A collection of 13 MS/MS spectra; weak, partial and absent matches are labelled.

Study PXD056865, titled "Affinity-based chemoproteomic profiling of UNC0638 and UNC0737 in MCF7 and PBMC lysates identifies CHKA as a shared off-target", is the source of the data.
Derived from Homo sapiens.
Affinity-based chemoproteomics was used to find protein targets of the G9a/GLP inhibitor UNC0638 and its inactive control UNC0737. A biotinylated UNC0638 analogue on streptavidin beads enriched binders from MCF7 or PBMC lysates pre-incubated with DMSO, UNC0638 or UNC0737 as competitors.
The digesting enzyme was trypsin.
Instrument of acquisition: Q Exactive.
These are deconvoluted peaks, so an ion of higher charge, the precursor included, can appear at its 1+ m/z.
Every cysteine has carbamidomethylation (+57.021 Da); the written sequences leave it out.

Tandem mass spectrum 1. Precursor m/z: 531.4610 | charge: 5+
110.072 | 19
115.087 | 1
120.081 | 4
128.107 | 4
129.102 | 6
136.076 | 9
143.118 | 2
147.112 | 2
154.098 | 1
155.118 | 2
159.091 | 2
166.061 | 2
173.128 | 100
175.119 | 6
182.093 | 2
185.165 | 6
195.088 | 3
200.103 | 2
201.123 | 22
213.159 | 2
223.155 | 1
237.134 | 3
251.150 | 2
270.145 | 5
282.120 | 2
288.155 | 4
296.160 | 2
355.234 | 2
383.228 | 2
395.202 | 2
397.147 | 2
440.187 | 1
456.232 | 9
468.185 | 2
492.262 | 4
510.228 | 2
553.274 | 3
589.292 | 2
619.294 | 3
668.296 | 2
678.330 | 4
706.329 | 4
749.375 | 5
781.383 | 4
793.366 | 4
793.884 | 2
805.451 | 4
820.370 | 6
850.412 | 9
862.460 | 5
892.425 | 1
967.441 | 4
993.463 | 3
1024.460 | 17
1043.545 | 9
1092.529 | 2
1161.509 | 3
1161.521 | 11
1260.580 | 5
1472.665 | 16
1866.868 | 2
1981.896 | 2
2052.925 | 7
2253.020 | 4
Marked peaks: 175.12 is y1 +R | 456.23 is y4 +GSH | 619.29 is y5 +Y | 706.33 is y6 +S | 820.37 is y7 +N | 967.44 is y8 +F | 1024.46 is y9 +G | 1161.52 is y10 +H | 1260.58 is y11 +V | 1472.67 is y13 +PD | 1866.87 is y17 | 1981.90 is y18 +D | 2052.93 is y19 +A | 2253.02 is y21 +SL | 201.12 is b2 +SL | 288.16 is b3 +S | 781.38 is b23³⁺ | 270.15 is b3-H2O | 383.23 is b4-H2O | 173.13 is a2 | 195.09 is internal-GH | 223.16 is internal-HL-CO | 237.13 is internal-VH | 251.15 is internal-HL | 282.12 is internal-SGH | 395.20 is internal-SGHL | 397.15 is internal-DSGH | 110.07 is Imm-H | 120.08 is Imm-F | 136.08 is Imm-Y
Best hit: SLSLSLADSGHLPDVHGFNSYGSHR
Certainty: 0.99
Bonds covered: 17 of 24 | Residues whose order the peaks leave open: S1-L2, S5-L6, S9-L12, P13-D14, G22-S23

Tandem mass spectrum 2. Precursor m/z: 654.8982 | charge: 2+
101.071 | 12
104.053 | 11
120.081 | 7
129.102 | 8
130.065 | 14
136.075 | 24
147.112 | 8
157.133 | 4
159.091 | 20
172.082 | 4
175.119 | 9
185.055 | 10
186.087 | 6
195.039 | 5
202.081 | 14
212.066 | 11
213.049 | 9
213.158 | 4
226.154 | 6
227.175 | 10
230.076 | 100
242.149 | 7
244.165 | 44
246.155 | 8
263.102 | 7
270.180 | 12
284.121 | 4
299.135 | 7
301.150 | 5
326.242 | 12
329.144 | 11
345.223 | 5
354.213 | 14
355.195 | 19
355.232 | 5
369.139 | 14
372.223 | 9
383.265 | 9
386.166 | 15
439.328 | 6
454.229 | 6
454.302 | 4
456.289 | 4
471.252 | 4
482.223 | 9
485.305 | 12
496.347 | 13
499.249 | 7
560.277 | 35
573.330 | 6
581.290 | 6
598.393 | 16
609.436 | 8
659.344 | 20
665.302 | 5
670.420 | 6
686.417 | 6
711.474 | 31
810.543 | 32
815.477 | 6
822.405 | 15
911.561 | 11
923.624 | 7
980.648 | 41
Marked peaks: 147.11 is y1 +K | 244.17 is y2 +P | 372.22 is y3 +Q | 485.31 is y4 +L | 598.39 is y5 +L | 711.47 is y6 +L | 810.54 is y7 +V | 923.62 is y8 +L | 980.65 is y9 +G | 230.08 is b2 +DN | 329.14 is b3 +V | 386.17 is b4 +G | 499.25 is b5 +L | 129.10 is y1-H2O | 226.15 is y2-H2O | 354.21 is y3-H2O | 355.20 is y3-NH3 | 212.07 is b2-H2O | 213.05 is b2-NH3 | 369.14 is b4-NH3 | 482.22 is b5-NH3 | 581.29 is b6-NH3 | 202.08 is a2 | 301.15 is a3 | 471.25 is a5 | 213.16 is internal-LV | 227.18 is internal-LL | 242.15 is internal-LQ | 270.18 is internal-VGL | 326.24 is internal-LVL | 355.23 is internal-LLQ | 383.27 is internal-GLVL | 439.33 is internal-LVLL | 101.07 is Imm-Q
Best hit: DNVGLVLLLQPK
Certainty: 0.99
Bonds covered: 10 of 11 | Residues whose order the peaks leave open: D1-N2

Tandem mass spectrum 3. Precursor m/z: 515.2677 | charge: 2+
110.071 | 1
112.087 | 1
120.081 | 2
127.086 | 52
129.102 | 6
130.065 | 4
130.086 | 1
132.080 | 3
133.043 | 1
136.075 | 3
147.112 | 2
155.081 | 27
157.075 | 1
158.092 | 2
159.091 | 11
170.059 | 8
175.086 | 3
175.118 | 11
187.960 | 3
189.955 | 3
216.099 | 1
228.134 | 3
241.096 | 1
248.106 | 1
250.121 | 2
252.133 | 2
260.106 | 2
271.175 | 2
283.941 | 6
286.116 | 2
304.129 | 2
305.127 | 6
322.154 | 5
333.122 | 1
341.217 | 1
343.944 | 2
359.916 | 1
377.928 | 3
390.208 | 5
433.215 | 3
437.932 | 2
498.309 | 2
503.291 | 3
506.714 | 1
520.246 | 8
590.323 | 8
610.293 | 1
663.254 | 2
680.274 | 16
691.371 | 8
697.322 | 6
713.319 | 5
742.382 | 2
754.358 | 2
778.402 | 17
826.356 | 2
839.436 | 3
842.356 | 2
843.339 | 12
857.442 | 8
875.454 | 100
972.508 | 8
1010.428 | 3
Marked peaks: 175.12 is y1 +R | 390.21 is y4 +GAS | 503.29 is y5 +L | 590.32 is y6 +S | 691.37 is y7 +T | 778.40 is y8 +S | 875.45 is y9 +P | 972.51 is y10 +P | 155.08 is b2 +GP | 252.13 is b3 +P | 158.09 is y1-NH3 | 857.44 is y9-H2O | 127.09 is a2 | 216.10 is internal-GAS | 112.09 is Imm-R-NH3
Best hit: GPPSTSLGASR
Certainty: 0.99
Bonds covered: 8 of 10 | Residues whose order the peaks leave open: G8-S10

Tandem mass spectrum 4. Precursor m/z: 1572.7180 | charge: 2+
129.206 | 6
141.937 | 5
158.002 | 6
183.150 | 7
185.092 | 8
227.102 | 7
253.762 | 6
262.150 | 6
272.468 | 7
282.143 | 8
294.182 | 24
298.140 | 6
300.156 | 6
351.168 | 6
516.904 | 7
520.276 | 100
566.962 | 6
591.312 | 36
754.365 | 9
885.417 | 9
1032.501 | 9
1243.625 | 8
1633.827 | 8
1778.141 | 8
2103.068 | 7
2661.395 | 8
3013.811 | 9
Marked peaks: 294.18 is y2 +FK | 520.28 is y4 +PE | 591.31 is y5 +A | 885.42 is y7 +MY | 185.09 is internal-SP | 227.10 is internal-PE | 282.14 is internal-PTT-H2O | 298.14 is internal-APE | 300.16 is internal-PTT
Best hit: LESPTTPLLDDMDGSQDSPIFMYAPEFK
Certainty: 0.60

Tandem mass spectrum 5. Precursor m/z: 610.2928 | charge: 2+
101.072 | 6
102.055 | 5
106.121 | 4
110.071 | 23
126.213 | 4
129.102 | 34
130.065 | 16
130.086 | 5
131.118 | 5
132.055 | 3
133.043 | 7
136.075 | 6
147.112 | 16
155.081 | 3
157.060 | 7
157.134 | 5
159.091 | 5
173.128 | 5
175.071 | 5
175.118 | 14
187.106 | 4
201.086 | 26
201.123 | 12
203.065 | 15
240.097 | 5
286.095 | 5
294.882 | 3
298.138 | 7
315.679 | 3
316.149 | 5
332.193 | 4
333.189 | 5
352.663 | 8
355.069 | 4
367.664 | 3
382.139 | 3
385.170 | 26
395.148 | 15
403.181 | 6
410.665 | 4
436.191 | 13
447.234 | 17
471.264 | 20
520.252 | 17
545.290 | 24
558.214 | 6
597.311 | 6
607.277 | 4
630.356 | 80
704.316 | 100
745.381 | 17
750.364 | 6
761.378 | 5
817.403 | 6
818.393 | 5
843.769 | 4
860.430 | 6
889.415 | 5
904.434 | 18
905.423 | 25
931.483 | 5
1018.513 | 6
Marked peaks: 147.11 is y1 +K | 447.23 is y3 +HY | 704.32 is y5 +PC | 352.66 is y5²⁺ | 817.40 is y6 +I | 904.43 is y7 +S | 203.07 is b2 +SD | 316.15 is b3 +I | 403.18 is b4 +S | 129.10 is y1-H2O | 130.09 is y1-NH3 | 298.14 is b3-H2O | 385.17 is b4-H2O | 175.07 is a2 | 395.15 is internal-PCH | 558.21 is internal-PCHY | 110.07 is Imm-H | 133.04 is Imm-C(cam) | 136.08 is Imm-Y
Best hit: SDISIPCHYK
Certainty: 0.99
Bonds covered: 6 of 9 | Residues whose order the peaks leave open: S1-D2, P6-C7, H8-Y9

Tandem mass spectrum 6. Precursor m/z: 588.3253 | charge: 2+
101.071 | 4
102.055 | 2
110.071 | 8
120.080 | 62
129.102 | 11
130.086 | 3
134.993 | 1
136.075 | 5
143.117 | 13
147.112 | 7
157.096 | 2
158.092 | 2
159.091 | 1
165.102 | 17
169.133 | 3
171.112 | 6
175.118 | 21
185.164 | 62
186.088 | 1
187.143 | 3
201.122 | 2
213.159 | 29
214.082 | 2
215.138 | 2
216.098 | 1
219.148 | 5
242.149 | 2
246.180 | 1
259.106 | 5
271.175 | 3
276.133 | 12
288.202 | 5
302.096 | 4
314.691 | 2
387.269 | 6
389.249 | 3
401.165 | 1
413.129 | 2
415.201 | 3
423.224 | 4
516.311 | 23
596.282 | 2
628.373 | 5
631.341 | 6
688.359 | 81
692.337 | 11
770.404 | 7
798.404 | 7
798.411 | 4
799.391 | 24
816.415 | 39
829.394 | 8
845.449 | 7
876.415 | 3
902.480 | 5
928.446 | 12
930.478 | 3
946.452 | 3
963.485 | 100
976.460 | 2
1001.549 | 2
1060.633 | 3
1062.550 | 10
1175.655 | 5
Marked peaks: 175.12 is y1 +R | 288.20 is y2 +L | 387.27 is y3 +V | 516.31 is y4 +E | 631.34 is y5 +D | 688.36 is y6 +G | 816.42 is y7 +Q | 963.49 is y8 +F | 1062.55 is y9 +V | 213.16 is b2 +LV | 158.09 is y1-NH3 | 271.18 is y2-NH3 | 798.41 is y7-H2O | 799.39 is y7-NH3 | 946.45 is y8-NH3 | 185.16 is a2 | 186.09 is internal-QG | 276.13 is internal-FQ | 302.10 is internal-GDE | 401.17 is internal-GDEV | 101.07 is Imm-Q | 102.06 is Imm-E | 120.08 is Imm-F
Best hit: LVFQGDEVLR
Certainty: 0.99
Bonds covered: 9 of 9 | Residues whose order the peaks leave open: none

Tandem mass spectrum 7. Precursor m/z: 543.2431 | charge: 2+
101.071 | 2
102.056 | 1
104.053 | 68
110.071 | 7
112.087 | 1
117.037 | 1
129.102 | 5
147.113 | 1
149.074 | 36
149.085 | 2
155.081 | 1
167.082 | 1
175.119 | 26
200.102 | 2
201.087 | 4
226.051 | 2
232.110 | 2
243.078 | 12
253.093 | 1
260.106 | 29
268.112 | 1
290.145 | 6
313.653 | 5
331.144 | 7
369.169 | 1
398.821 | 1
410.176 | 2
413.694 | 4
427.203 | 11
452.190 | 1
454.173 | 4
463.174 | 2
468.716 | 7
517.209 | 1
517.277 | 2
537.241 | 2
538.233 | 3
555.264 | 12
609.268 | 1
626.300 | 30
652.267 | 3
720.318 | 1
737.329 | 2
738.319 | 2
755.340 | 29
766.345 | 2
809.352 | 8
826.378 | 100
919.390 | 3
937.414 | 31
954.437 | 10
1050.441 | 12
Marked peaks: 175.12 is y1 +R | 290.15 is y2 +D | 427.20 is y3 +H | 555.26 is y4 +Q | 626.30 is y5 +A | 313.65 is y5²⁺ | 755.34 is y6 +E | 826.38 is y7 +A | 413.69 is y7²⁺ | 954.44 is y8 +Q | 260.11 is b2 +MQ | 331.14 is b3 +A | 410.18 is y3-NH3 | 538.23 is y4-NH3 | 609.27 is y5-NH3 | 737.33 is y6-H2O | 738.32 is y6-NH3 | 369.17 is y6-H2O²⁺ | 809.35 is y7-NH3 | 937.41 is y8-NH3 | 468.72 is y8-H2O²⁺ | 243.08 is b2-NH3 | 232.11 is a2 | 200.10 is internal-QA | 201.09 is internal-AE | 253.09 is internal-HD | 452.19 is internal-AQHD | 101.07 is Imm-Q | 102.06 is Imm-E | 104.05 is Imm-M | 110.07 is Imm-H | 112.09 is Imm-R-NH3
Best hit: MQAEAQHDR
Certainty: 0.99
Bonds covered: 8 of 8 | Residues whose order the peaks leave open: none

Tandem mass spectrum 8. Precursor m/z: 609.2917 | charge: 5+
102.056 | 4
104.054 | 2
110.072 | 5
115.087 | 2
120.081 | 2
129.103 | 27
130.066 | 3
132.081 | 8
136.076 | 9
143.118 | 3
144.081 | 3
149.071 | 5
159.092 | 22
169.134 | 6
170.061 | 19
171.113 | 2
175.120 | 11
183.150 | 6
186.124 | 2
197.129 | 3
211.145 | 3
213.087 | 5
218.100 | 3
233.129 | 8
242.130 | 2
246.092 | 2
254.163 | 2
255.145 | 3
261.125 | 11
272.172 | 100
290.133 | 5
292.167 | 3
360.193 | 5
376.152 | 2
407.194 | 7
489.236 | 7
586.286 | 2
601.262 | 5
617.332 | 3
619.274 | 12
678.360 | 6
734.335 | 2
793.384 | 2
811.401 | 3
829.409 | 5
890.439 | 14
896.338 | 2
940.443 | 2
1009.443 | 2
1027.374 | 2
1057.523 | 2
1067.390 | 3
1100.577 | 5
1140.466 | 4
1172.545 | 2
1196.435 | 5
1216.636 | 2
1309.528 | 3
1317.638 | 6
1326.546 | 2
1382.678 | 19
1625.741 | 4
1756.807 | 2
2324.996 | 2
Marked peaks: 175.12 is y1 +R | 272.17 is y2 +P | 678.36 is y5 +YKD | 793.38 is y6 +D | 890.44 is y7 +P | 1100.58 is y9 +PL | 1326.55 is b11 | 254.16 is y2-H2O | 255.15 is y2-NH3 | 1067.39 is b9-NH3 | 1196.44 is b10-NH3 | 1309.53 is b11-NH3 | 290.13 is a2 | 183.15 is internal-PL-CO | 211.15 is internal-PL | 213.09 is internal-PD | 233.13 is internal-PY-CO | 246.09 is internal-MN | 261.13 is internal-PY | 292.17 is internal-YK | 360.19 is internal-PYV | 376.15 is internal-PDY | 407.19 is internal-DYK | 489.24 is internal-PYVE | 586.29 is internal-PYVEP | 619.27 is internal-PDYKD | 102.06 is Imm-E | 104.05 is Imm-M | 110.07 is Imm-H | 136.08 is Imm-Y | 159.09 is Imm-W
Best hit: WMNVGHEDDELKPYVEPLPDYKDPR
Certainty: 0.90
Bonds covered: 7 of 24 | Residues whose order the peaks leave open: W1-L11, K12-E16, P17-L18, Y21-D23

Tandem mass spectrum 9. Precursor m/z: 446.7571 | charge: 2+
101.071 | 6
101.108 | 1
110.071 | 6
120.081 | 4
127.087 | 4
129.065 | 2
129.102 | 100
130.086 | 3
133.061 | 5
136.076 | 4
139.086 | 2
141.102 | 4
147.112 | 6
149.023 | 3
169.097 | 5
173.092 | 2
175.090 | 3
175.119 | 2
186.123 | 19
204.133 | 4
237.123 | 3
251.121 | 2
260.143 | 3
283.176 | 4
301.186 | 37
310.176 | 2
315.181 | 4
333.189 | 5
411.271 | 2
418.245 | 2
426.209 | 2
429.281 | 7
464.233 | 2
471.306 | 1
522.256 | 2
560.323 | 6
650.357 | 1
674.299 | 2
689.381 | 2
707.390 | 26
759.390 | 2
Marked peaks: 147.11 is y1 +K | 204.13 is y2 +G | 301.19 is y3 +P | 429.28 is y4 +K | 560.32 is y5 +M | 707.39 is y6 +F | 418.25 is y7²⁺ +K | 186.12 is b2 +GK | 333.19 is b3 +F | 464.23 is b4 +M | 689.38 is b6 +KP | 129.10 is y1-H2O | 130.09 is y1-NH3 | 283.18 is y3-H2O | 411.27 is y4-H2O | 169.10 is b2-NH3 | 315.18 is b3-H2O | 260.14 is internal-MK | 101.11 is Imm-K | 120.08 is Imm-F
Best hit: GKFMKPGK
Certainty: 0.99
Bonds covered: 7 of 7 | Residues whose order the peaks leave open: none

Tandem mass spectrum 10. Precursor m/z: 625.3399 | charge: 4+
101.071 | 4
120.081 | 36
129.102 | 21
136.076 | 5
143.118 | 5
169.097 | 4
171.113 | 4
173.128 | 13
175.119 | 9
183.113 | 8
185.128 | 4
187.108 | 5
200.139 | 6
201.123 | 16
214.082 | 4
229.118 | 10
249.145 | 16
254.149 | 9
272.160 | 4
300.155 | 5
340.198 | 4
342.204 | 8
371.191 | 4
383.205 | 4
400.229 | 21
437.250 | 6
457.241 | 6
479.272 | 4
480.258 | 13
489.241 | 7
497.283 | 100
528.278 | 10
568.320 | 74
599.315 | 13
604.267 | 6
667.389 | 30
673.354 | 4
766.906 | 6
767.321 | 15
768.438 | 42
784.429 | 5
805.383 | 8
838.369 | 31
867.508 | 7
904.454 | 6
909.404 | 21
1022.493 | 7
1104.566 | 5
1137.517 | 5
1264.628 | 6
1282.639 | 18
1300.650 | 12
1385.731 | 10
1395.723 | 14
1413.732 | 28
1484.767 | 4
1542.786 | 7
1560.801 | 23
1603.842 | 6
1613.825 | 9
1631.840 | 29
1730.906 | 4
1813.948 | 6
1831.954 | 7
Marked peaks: 175.12 is y1 +R | 400.23 is y4 +PGA | 497.28 is y5 +P | 249.15 is y5²⁺ | 568.32 is y6 +A | 667.39 is y7 +V | 768.44 is y8 +T | 867.51 is y9 +V | 457.24 is b5 | 528.28 is b6 +A | 599.32 is b7 +A | 784.43 is b9 +GK | 1300.65 is b15 | 1413.73 is b16 +L | 1560.80 is b17 +F | 1631.84 is b18 +A | 1730.91 is b19 +V | 1831.95 is b20 +T | 383.21 is y4-NH3 | 480.26 is y5-NH3 | 1282.64 is b15-H2O | 1395.72 is b16-H2O | 1542.79 is b17-H2O | 1613.83 is b18-H2O | 1813.95 is b20-H2O | 101.07 is a2 | 1385.73 is a16 | 1603.84 is a18 | 143.12 is internal-AV-CO | 169.10 is internal-AP | 171.11 is internal-AV | 173.13 is internal-SL-CO | 183.11 is internal-SL-H2O | 200.14 is internal-AK | 201.12 is internal-SL | 254.15 is internal-AVT-H2O | 272.16 is internal-AVT | 120.08 is Imm-F
Best hit: GAAKEAAGKSSGPTSLFAVTVAPPGAR
Certainty: 0.99
Bonds covered: 14 of 26 | Residues whose order the peaks leave open: G1-E5, G8-K9, S10-S15, P24-A26

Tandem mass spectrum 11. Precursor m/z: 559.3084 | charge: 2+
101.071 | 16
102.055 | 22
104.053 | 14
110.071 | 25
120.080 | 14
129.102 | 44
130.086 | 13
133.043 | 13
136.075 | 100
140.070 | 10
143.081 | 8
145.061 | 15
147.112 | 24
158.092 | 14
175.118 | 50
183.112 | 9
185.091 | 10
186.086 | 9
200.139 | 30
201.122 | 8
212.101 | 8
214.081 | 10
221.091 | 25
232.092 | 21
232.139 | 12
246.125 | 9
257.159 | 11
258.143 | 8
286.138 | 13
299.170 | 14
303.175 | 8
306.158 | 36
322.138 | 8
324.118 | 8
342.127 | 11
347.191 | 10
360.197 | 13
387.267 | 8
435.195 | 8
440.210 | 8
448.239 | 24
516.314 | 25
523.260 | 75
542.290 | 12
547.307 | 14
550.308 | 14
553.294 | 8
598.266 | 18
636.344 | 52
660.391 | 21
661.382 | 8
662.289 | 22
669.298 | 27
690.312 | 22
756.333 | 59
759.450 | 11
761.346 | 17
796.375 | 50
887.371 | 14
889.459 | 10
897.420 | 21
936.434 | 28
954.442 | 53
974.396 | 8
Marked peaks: 147.11 is y1 +K | 347.19 is y3 +AE | 448.24 is y4 +T | 547.31 is y5 +V | 660.39 is y6 +L | 129.10 is y1-H2O | 130.09 is y1-NH3 | 258.14 is y2-H2O | 212.10 is b2-H2O | 342.13 is b3-NH3 | 440.21 is b4-H2O | 553.29 is b5-H2O | 101.07 is a1 | 102.06 is Imm-E
Best hit: QTEVLVTAEK
Certainty: 0.90
Bonds covered: 5 of 9 | Residues whose order the peaks leave open: Q1-V4, A8-E9

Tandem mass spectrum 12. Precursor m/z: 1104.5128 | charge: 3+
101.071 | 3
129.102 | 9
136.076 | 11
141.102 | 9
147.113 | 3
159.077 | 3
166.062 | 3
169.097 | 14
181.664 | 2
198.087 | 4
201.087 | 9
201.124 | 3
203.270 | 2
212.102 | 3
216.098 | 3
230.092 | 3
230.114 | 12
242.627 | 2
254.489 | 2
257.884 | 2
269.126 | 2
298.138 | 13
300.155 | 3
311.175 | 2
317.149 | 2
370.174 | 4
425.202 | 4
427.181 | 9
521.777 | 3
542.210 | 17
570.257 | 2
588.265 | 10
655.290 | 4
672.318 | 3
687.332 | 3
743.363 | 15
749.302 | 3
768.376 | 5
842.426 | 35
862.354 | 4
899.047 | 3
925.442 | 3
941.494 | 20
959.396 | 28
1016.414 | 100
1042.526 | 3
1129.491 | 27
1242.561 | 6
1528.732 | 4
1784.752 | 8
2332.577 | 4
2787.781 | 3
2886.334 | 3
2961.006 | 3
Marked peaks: 147.11 is y1 +K | 425.20 is y3 +YD | 588.27 is y4 +Y | 862.35 is y6 +NC | 959.40 is y7 +P | 1016.41 is y8 +G | 1129.49 is y9 +L | 1242.56 is y10 +L | 672.32 is b6 | 743.36 is b7 +A | 842.43 is b8 +V | 941.49 is b9 +V | 1042.53 is b10 +T | 521.78 is b10²⁺ | 1528.73 is b15 | 129.10 is y1-H2O | 570.26 is y4-H2O | 427.18 is b4-NH3 | 542.21 is b5-NH3 | 655.29 is b6-NH3 | 159.08 is a2 | 141.10 is internal-AP-CO | 169.10 is internal-AP | 198.09 is internal-QS-H2O | 201.09 is internal-AE | 201.12 is internal-VT | 212.10 is internal-PN | 216.10 is internal-QS | 230.11 is internal-TQ | 269.13 is internal-GPN | 298.14 is internal-EAP | 300.16 is internal-DLA | 101.07 is Imm-Q | 136.08 is Imm-Y
Best hit: GEEKDLAVVTQSAEAPAEEDLLGPNCYYDK
Certainty: 0.90
Bonds covered: 14 of 29 | Residues whose order the peaks leave open: G1-L6, Q11-A15, P16-D20, N25-C26, Y28-D29

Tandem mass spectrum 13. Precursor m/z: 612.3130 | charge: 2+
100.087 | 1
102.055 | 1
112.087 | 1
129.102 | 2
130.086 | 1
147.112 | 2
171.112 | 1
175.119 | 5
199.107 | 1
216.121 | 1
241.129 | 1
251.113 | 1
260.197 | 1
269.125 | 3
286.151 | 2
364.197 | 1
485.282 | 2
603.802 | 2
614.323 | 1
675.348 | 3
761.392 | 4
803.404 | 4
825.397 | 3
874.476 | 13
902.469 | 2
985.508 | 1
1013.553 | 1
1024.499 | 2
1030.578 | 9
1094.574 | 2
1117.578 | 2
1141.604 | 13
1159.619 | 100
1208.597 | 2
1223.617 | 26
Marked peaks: 175.12 is y1 +R | 825.40 is y6 | 1094.57 is y8 +RL | 286.15 is b2 +ER | 675.35 is b5 +LFE | 803.40 is b6 +Q | 902.47 is b7 +V | 485.28 is y4-CH4SO | 614.32 is y5-CH4SO | 761.39 is y6-CH4SO | 1030.58 is y8-CH4SO | 269.13 is b2-NH3 | 985.51 is b8-CH4SO | 102.06 is a1 | 874.48 is a7 | 603.80 is precursor-NH3²⁺ | 1223.62 is precursor | 112.09 is Imm-R-NH3
Best hit: ERLFEQVM[Oxidation]R
Certainty: 0.90
Bonds covered: 7 of 8 | Residues whose order the peaks leave open: F4-E5